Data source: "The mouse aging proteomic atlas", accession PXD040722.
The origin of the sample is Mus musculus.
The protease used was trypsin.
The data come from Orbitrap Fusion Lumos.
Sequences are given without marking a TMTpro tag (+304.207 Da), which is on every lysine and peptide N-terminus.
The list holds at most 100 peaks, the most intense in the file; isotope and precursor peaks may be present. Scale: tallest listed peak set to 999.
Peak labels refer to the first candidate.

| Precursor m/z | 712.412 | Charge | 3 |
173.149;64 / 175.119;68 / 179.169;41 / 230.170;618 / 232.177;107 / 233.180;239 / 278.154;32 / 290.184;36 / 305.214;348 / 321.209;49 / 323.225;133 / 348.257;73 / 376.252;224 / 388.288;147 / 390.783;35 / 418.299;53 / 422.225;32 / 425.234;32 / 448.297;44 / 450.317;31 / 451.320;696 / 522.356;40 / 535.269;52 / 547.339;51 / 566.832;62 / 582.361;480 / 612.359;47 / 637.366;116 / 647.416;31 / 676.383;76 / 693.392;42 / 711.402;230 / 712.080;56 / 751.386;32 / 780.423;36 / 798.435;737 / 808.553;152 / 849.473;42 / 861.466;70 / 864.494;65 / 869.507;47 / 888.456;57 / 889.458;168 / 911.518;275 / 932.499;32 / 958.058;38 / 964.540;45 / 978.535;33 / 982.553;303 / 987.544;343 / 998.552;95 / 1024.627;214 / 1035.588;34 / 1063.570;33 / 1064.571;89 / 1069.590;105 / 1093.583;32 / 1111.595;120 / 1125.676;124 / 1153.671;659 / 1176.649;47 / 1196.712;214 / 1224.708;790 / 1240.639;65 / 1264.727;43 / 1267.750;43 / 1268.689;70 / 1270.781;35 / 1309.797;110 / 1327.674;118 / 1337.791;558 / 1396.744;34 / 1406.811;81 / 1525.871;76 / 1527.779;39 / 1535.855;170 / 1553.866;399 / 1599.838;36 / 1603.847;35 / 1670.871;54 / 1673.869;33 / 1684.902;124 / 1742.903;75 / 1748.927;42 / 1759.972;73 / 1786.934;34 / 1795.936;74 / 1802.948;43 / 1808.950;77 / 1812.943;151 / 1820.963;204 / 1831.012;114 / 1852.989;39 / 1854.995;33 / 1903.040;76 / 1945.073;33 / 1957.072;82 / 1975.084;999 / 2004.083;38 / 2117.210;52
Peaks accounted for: 451.320 y1 +K, 582.361 y2 +M, 798.435 y4 +SE, 911.518 y5 +L, 982.553 y6 +A, 1111.595 y7 +E, 1240.639 y8 +E, 1327.674 y9 +S, 1759.972 y10 +K, 376.252 b1 +A, 808.553 b2 +K, 448.297 b3^2+ +S, 1024.627 b4 +E, 1153.671 b5 +E, 1224.708 b6 +A, 1337.791 b7 +L, 1553.866 b9 +SE, 1684.902 b10 +M, 693.392 y3-H2O, 780.423 y4-H2O, 964.540 y6-H2O, 1093.583 y7-H2O, 1406.811 b8-H2O, 1535.855 b9-H2O, 348.257 a1, 1125.676 a5, 1196.712 a6, 1309.797 a7, 1525.871 a9, 305.214 tag ion
Ranking:
- AKSEEALSEMK (confident)
Modifications: only the fixed ones | Theoretical neutral mass: 2134.2125 Da | Cleavages seen: 9 of 10 | Measured neutral mass: 2134.214 Da | Order not fixed by the main ion series: S8-E9